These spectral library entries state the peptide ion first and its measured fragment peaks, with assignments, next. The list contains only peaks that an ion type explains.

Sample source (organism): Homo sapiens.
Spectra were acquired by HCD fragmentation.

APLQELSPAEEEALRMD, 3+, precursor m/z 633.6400
	141.102 = 96 (a2)
	169.097 = 322 (b2)
	241.082 = 557 (internal-EE-H2O)
	259.092 = 225 (internal-EE)
	265.085 = 229 (y2)
	298.140 = 270 (internal-PAE)
	339.202 = 353 (internal-PLQ)
	421.185 = 706 (y3)
	427.182 = 90 (internal-PAEE)
	468.246 = 245 (internal-PLQE)
	534.269 = 995 (y4)
	605.307 = 999 (y5)
	716.337 = 123 (y6-H2O)
	721.387 = 728 (b7-H2O)
	734.351 = 697 (y6)
	739.392 = 390 (b7)
	845.392 = 106 (y7-H2O)
	863.394 = 239 (y7)
	907.486 = 119 (b9)
	1036.518 = 101 (b10)
Confidence in the match: 0.98

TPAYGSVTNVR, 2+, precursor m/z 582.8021
	136.075 = 81 (Y immonium)
	141.101 = 97 (internal-PA-CO)
	169.096 = 155 (internal-PA)
	171.112 = 201 (a2)
	175.118 = 85 (y1)
	199.107 = 311 (b2)
	252.133 = 141 (b3-H2O)
	270.143 = 338 (b3)
	405.214 = 115 (a4)
	433.205 = 72 (b4)
	489.276 = 134 (y4)
	532.280 = 234 (y10++)
	588.342 = 84 (y5)
	675.375 = 169 (y6)
	732.396 = 999 (y7)
	895.460 = 754 (y8)
	966.498 = 521 (y9)
Confidence in the match: 0.99

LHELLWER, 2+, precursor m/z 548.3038
	110.072 = 189 (H immonium)
	158.093 = 27 (y1-NH3)
	159.093 = 28 (W immonium)
	175.120 = 158 (y1)
	223.156 = 114 (a2)
	251.151 = 506 (b2)
	267.110 = 73 (internal-HE)
	304.163 = 24 (y2)
	362.184 = 33 (b3-H2O)
	380.194 = 221 (b3)
	473.217 = 20 (y3-NH3)
	490.245 = 100 (y3)
	491.761 = 600 (y7++)
	493.279 = 68 (b4)
	603.328 = 154 (y4)
	716.411 = 436 (y5)
	827.444 = 79 (y6-H2O)
	845.455 = 999 (y6)
	982.514 = 33 (y7)
Confidence in the match: 0.99